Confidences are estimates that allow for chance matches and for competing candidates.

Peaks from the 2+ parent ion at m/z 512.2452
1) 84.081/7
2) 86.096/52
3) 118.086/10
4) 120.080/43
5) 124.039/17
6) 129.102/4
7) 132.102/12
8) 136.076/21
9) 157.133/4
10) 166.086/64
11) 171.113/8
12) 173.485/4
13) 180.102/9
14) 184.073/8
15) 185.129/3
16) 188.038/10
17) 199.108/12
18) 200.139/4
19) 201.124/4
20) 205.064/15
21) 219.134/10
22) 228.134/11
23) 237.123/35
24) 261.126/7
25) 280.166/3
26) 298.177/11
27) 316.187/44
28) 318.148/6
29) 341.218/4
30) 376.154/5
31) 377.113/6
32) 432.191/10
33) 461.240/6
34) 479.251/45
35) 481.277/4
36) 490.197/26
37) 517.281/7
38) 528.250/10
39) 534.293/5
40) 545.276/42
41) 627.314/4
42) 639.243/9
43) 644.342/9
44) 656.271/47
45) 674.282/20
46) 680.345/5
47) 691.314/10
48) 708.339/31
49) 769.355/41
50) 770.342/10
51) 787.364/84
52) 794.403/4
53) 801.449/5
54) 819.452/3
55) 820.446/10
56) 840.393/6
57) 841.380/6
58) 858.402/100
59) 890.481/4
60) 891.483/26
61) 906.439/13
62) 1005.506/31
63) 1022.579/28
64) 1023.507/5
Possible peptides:
1. LM[+15.9949]DNPSLAF | firm
Modified residues: oxidation on M2 | Elemental formula: C45H70N10O15S | Precursor mass error: +1.5 ppm | Matched intensity: 52% | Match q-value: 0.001 | Protein: DNA repair protein XRCC1 (XRCC1, P18887) | Taxon: Homo sapiens | Precursor neutral mass: 1022.476 Da | Order not fixed by the main ion series: L1-M2, P5-S6
Labelled peaks: b8 858.402, b7 787.364, y1 166.086, Imm-L/I 86.096, b6-H2O 656.271, Imm-F 120.080, b7-H2O 769.355, y2 237.123, b4 490.197, b6 674.282, int(PSL) 298.177, b7-NH3 770.342, b2 261.126, b8-NH3 841.380, int(M[+15.9949]DN) 377.113, b8-H2O 840.393, y5 534.293, b3 376.154, int(SL) 201.124, b8-CH4SO 794.403, int(LA-CO) 157.133, int(PSL-H2O) 280.166, int(LA) 185.129
Another precursor seems to contribute: GM[+15.9949]INIYPTV, 2+, precursor 512.26. Ions: y1 118.086, b2 205.064, y2 219.134, y3 316.187, b3 318.148, b4 432.191, y4 479.251, b5 545.276, b6 708.339, b8 906.439

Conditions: The sample originates from Homo sapiens. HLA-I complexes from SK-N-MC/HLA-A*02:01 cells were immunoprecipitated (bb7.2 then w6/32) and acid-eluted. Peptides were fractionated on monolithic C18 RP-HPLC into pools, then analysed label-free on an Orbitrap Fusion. Experimental condition: run type: fraction series; strain: SK-N-MC expressing HLA-A*02:01; material: cells; health: Ewing sarcoma; treatment: untreated; extract: HLA class I peptides (bb7.2 immunoprecipitation); fraction: 5. Prep note: protease digestion skipped. Measurements were performed with Orbitrap Fusion as the instrument.